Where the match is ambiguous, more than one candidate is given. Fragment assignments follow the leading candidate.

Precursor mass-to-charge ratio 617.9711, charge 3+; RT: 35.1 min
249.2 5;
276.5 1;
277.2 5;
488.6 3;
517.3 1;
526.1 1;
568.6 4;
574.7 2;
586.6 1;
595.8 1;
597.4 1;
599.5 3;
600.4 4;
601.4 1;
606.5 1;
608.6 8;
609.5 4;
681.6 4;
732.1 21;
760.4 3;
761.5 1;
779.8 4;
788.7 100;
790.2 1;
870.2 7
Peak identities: 574.7 [y9(2+)], 681.6 [y11(2+) +NV], 732.1 [y12(2+) +T], 870.2 [y14(2+) +YI], 277.2 [b2 +LY], 249.2 [a2], 788.7 [y13(2+) or b13(2+)]
Rank 1: LYITNVQEEDKQDEK - probable
Formula: C79H126N20O31; Monoisotopic mass: 1850.8898 Da; Precursor mass error: +0.9 ppm; Intensity explained: 75%; Bond coverage: 5 of 14; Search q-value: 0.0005; Protein's organism: Magallana gigas; Stretches of unproven order: N5-V6, Q7-K15

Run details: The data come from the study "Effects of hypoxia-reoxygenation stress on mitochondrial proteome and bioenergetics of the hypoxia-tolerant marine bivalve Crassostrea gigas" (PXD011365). The sample comes from Magallana gigas. Experimental condition: material: gill mitochondria. Peptides were produced with trypsin as the protease. MS2 fragmentation method: CID. MS2 resolution: low (0.5 m/z tolerance).